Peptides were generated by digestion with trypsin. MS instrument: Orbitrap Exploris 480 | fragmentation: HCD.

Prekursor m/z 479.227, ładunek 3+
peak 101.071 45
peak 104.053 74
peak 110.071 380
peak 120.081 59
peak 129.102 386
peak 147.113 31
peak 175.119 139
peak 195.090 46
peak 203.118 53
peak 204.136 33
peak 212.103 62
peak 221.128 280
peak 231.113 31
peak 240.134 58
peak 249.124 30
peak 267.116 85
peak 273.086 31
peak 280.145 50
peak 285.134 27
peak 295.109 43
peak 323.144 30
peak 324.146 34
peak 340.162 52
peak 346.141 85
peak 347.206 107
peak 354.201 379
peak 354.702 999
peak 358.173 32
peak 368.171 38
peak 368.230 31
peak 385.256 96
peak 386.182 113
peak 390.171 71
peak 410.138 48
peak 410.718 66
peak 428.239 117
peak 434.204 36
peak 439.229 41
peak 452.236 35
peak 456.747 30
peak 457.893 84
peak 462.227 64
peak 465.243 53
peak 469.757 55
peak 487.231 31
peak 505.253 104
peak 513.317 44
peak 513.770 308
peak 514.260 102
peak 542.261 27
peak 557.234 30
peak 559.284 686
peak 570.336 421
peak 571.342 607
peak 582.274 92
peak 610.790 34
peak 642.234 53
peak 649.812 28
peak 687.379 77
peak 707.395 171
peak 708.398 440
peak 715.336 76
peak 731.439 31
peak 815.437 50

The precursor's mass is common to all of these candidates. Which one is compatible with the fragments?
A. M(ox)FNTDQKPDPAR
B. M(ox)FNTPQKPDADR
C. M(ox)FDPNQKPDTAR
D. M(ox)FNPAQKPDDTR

Option C: M(ox)FDPNQKPDTAR. How many b and y ions match? 3 for A, 3 for B, 11 for C and 3 for D.

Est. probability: 99%
Fragment ions: 559.284 y5, 513.770 y9(2+), 175.119 y1, 347.206 y3, 505.253 y9-NH3(2+), 346.141 b3-CH4SO, 267.116 a2, 457.893 parent-CH4SO(3+), 687.379 y6, 104.053 immonium M, 462.227 y4, 120.081 immonium F, 465.243 y8(2+), 340.162 internal PNQ, 280.145 y5(2+), 815.437 y7, 410.138 b3, 101.071 immonium Q, 295.109 b2, 231.113 b2-CH4SO, 557.234 b5-CH4SO, 542.261 y5-NH3
Probable second peptide in the scan: TFHGQPLR, 2+, precursor 478.26. Ions: 249.124 b2, 385.256 y3, 386.182 b3, 513.317 y4, 570.336 y5, 707.395 y6